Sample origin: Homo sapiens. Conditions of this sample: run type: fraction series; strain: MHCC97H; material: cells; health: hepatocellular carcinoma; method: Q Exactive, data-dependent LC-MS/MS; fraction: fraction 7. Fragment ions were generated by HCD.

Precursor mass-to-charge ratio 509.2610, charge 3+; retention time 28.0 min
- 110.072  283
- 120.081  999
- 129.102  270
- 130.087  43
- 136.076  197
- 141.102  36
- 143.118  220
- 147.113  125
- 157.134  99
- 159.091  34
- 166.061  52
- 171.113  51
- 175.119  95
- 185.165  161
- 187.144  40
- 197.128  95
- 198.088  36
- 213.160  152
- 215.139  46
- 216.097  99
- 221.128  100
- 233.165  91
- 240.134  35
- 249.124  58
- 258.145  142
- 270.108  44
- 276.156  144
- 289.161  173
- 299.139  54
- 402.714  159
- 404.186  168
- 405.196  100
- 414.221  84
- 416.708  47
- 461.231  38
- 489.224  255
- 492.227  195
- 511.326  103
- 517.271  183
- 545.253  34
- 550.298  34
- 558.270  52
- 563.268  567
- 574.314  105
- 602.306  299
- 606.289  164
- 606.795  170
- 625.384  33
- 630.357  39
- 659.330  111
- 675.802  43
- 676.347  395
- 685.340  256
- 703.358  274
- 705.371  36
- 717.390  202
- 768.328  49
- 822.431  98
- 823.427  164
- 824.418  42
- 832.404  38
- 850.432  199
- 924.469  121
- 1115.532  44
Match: RC[Carbamidomethyl]TALTFIASEEK
Estimated probability: 0.99
Mods: carbamidomethylation on C2 | Chemical formula: C65H108N18O22S | Theoretical neutral mass: 1524.7606 Da | Precursor error: +0.4 ppm | Explained intensity: 60% | Taxon: Homo sapiens
Assigned peaks: 120.081 Imm-F, 129.102 y1-H2O, 130.087 y1-NH3, 147.113 y1, 187.144 internal-LT-CO, 197.128 internal-LT-H2O, 215.139 internal-LT, 221.128 internal-TF-CO, 249.124 internal-TF, 258.145 y2-H2O, 276.156 y2, 405.196 y3, 416.708 b7-H2O(2+), 461.231 a4, 489.224 b4, 492.227 y4, 545.253 y5-H2O, 563.268 y5, 574.314 a5, 602.306 b5, 659.330 y6-NH3, 676.347 y6, 685.340 y12(2+), 703.358 b6, 822.431 a7, 823.427 y7, 832.404 b7-H2O, 850.432 b7, 924.469 y8